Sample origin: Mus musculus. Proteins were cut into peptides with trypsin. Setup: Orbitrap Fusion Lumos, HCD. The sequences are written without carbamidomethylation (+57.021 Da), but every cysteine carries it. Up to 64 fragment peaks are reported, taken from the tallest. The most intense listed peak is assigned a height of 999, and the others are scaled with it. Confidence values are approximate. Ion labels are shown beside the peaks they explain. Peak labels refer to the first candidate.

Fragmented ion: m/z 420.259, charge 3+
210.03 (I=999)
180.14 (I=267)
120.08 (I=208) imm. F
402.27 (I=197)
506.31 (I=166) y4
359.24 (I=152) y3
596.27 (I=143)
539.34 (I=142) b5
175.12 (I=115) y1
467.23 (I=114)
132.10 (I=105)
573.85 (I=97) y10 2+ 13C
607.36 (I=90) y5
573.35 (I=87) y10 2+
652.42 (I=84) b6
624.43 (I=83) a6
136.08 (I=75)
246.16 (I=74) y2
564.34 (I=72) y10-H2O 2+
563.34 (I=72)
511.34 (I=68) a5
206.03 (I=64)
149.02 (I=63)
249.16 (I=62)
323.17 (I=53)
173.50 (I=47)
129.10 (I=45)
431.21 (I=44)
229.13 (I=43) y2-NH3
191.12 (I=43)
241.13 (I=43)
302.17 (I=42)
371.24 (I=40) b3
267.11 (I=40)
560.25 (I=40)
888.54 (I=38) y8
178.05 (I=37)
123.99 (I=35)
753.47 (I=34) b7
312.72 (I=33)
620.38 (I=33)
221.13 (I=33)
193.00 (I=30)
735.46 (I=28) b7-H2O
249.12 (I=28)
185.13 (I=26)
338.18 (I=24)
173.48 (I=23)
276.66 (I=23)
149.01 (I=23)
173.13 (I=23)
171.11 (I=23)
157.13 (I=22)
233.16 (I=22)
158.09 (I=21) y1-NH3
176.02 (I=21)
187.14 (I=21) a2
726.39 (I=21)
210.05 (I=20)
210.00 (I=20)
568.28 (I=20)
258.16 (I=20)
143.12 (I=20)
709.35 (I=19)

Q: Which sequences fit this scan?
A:
  ITRPALTFLAR, 99%

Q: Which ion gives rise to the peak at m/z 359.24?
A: The ion observed at m/z 359.24 is y3. It represents the last 3 residues (LAR), charge 1+.